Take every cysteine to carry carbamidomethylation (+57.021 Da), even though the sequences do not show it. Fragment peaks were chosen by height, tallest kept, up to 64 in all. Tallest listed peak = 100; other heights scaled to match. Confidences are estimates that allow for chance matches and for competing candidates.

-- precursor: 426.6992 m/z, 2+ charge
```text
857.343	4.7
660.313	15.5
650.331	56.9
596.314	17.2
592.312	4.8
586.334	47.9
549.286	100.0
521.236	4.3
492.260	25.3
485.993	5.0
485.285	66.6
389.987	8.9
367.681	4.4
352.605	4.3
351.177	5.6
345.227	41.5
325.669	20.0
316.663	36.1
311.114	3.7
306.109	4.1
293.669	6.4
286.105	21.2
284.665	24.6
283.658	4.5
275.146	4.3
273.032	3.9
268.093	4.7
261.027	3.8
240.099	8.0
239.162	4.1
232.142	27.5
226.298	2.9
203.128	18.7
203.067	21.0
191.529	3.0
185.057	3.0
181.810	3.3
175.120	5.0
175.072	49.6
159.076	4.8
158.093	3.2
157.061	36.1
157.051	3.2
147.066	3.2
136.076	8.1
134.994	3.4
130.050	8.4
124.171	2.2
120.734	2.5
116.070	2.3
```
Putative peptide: DSTGM(ox)LGR
Chance of being right: 99%
PTMs: oxidation on M5
Elemental formula: C32H57N11O14S
Precursor error: +3.7 ppm
Share of listed intensity explained: 70%
Neutral mass: 851.384 Da
Fragment matches:
ion	m/z
y1	175.12
y2	232.14
y3	345.23
y4	492.26
y5	549.29
y5^2+	275.15
y6	650.33
y6^2+	325.67
b2	203.07
y1-NH3	158.09
y5-CH4SO	485.29
y6-CH4SO	586.33
y6-CH4SO^2+	293.67
y6-H2O^2+	316.66
b2-H2O	185.06
b3-H2O	286.11
a2	175.07
TG internal	159.08

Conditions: Sample origin: Homo sapiens. Protein cleavage by trypsin. Which fragmentation method? HCD.